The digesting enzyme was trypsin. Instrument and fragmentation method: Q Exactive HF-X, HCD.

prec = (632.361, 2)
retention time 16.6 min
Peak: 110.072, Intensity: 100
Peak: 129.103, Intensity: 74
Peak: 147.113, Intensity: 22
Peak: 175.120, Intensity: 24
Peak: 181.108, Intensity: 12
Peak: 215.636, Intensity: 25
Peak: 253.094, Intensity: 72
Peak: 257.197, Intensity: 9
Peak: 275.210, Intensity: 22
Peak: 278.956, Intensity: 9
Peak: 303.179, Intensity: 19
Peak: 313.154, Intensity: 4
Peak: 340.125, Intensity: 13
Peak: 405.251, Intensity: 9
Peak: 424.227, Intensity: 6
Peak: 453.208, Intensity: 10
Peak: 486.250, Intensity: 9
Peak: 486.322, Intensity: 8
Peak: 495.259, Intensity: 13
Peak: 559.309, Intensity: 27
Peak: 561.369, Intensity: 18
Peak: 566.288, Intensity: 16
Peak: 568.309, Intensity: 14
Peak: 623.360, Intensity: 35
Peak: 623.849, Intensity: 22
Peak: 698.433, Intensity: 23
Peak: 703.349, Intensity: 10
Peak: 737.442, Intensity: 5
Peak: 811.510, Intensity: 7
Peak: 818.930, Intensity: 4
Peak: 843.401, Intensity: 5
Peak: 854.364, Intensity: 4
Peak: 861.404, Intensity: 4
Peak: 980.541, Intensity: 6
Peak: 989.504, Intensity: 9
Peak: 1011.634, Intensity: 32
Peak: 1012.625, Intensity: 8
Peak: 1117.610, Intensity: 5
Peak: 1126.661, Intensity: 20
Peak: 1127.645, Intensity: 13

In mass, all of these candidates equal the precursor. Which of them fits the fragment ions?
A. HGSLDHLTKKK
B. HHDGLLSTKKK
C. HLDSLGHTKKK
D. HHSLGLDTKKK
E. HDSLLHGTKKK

HDSLLHGTKKK, labeled E. b and y ions with a match: 7 for A, 7 for B, 11 for C, 7 for D and 16 for E.

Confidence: 99%
Assigned peaks:
110.072	imm H
129.103	y1-H2O
147.113	y1
253.094	b2
257.197	y2-H2O
275.210	y2
340.125	b3
424.227	HGTK internal
453.208	b4
486.250	b9-H2O++
495.259	b9++
559.309	b10++
561.369	y5
566.288	b5
623.360	prec-H2O++
623.849	prec-NH3++
698.433	y6
703.349	b6
811.510	y7
843.401	b8-H2O
989.504	b9
1011.634	y9
1117.610	b10
1126.661	y10